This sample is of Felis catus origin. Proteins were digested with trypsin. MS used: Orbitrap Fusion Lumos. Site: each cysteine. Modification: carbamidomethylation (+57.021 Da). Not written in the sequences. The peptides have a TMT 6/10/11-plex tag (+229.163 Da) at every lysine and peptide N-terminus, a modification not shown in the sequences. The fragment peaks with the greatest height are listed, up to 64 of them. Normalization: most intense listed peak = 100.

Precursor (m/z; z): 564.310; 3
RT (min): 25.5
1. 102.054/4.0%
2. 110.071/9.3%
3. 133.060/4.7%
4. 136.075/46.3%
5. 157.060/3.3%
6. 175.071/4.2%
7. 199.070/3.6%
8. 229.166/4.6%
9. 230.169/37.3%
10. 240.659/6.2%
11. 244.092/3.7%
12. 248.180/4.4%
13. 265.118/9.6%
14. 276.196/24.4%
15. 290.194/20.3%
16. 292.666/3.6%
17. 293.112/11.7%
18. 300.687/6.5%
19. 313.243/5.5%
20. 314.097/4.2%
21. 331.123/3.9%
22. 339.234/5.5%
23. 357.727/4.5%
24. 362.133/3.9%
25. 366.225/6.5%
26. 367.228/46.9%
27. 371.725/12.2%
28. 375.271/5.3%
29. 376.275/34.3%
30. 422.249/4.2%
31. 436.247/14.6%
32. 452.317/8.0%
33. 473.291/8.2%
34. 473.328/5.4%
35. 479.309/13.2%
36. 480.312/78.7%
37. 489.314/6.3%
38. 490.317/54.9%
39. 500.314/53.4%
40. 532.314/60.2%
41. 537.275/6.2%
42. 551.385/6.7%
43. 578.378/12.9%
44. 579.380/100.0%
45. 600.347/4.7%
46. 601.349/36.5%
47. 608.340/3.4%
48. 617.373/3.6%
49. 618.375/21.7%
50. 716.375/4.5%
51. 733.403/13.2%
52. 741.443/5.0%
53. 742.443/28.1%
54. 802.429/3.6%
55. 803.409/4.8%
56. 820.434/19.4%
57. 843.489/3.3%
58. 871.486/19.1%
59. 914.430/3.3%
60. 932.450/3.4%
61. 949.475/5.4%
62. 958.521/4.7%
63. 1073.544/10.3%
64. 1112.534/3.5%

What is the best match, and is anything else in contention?
HLVYESDQNK (firm)

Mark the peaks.
376.275 = y_1, 490.317 = y_2, 618.375 = y_3, 733.403 = y_4, 820.434 = y_5, 949.475 = y_6, 1112.534 = y_7, 367.228 = b_1, 480.312 = b_2, 240.659 = b_2++, 579.380 = b_3, 290.194 = b_3++, 742.443 = b_4, 371.725 = b_4++, 871.486 = b_5, 436.247 = b_5++, 958.521 = b_6, 1073.544 = b_7, 537.275 = b_7++, 473.291 = y_2-NH3, 601.349 = y_3-NH3, 716.375 = y_4-NH3, 802.429 = y_5-H2O, 803.409 = y_5-NH3, 932.450 = y_6-NH3, 339.234 = a_1, 452.317 = a_2, 551.385 = a_3, 843.489 = a_5, 244.092 = DQ internal, 265.118 = YE-CO internal, 293.112 = YE internal, 331.123 = SDQ internal, 102.054 = immonium E, 110.071 = immonium H, 136.075 = immonium Y, 230.169 = cleaved tag

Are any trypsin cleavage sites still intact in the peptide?
None.